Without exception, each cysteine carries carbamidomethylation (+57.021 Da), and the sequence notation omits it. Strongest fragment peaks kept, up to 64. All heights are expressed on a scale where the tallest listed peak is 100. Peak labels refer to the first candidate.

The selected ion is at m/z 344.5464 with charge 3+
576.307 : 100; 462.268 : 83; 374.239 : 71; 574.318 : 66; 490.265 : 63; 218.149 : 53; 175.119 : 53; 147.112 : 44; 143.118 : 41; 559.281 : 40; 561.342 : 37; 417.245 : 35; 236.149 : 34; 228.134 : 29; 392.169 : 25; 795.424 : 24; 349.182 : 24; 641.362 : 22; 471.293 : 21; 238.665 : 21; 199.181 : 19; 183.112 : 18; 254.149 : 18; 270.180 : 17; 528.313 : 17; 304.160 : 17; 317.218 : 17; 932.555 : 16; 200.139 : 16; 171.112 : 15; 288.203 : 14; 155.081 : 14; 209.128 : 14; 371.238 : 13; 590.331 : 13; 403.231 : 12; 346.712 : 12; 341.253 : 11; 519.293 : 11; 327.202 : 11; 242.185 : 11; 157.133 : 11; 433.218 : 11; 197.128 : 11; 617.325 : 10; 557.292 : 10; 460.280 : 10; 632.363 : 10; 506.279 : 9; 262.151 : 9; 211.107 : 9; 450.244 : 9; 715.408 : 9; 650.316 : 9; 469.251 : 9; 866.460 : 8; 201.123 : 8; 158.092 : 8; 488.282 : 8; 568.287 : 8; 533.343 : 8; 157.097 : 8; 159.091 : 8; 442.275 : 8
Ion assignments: 147.112 is y1 +K, 218.149 is y2 +A, 317.218 is y3 +V, 374.239 is y4 +G, 471.293 is y5 +P, 236.149 is y5^2, 528.313 is y6 +G, 932.555 is y9 +K(+14.02)VY, 242.185 is b2 +VK(+14.02), 341.253 is b3 +V, 561.342 is b5 +YG, 715.408 is b7 +PG, 200.139 is y2-18, 201.123 is y2-17, 641.362 is b6-17, 533.343 is a5, 228.134 is int(GVA), 254.149 is int(PGV), 462.268 is int(K(+14.02)VYG)
ID: VK(+14.02)VYGPGVAK
Conf.: 90%
Lower-ranked matches: nothing close
Modified residues: methylation on K2
Theoretical neutral mass: 1030.6175 Da
Precursor mass error: -0.1 ppm
Share of listed intensity explained: 37%
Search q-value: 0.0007
Source protein: Filamin-A (FLNA, P21333)
Protein positions: 772-781
Taxon: Homo sapiens
Neutral mass: 1030.617 Da

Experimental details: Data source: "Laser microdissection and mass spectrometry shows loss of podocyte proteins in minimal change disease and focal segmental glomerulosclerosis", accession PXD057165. Sample species: Homo sapiens. Observational proteomic study comparing podocyte proteins in laser-microdissected glomeruli from kidney biopsies of adults with minimal change disease and primary focal segmental glomerulosclerosis against membranous nephropathy (proteinuric control) and time-zero kidney transplant biopsies (nonproteinuric control). Each case was processed and analysed separately by label-free LC-MS/MS. Enzyme used for proteolysis: trypsin. Acquired on Q Exactive.